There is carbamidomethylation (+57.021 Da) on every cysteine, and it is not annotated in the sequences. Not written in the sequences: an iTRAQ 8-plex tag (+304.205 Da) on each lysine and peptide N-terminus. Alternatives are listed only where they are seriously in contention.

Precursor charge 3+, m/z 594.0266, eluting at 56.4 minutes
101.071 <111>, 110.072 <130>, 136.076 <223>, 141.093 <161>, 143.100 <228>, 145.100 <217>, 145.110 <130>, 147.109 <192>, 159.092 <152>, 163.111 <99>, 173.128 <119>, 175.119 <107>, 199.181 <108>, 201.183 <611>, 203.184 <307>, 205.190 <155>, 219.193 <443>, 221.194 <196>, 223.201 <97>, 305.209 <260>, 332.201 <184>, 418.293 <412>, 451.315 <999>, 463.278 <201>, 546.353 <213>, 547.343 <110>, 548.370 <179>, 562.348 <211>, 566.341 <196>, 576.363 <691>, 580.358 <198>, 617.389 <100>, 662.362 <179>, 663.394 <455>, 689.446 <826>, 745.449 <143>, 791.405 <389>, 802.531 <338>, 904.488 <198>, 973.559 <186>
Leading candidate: TGLLLLSDPDK, 99%
Mods: only the fixed ones
Elemental formula: C66[13C]14H138N18[15N]2O24
Calculated monoisotopic mass: 1779.0603 Da
Explained intensity: 41%
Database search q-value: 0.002
Measured neutral mass: 1779.058 Da
Peak assignments:
y1+: 451.315
y2+: 566.341
y3+: 663.394
y3++: 332.201
b2+: 463.278
b3+: 576.363
b4+: 689.446
b5+: 802.531
a3+: 548.370
intact tag: 305.209

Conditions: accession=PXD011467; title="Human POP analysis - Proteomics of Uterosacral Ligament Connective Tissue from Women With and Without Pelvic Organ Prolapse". The sample under study is from Homo sapiens. Sample details: material: uterosacral ligament connective tissue. Proteolysis: trypsin. MS used: Q Exactive.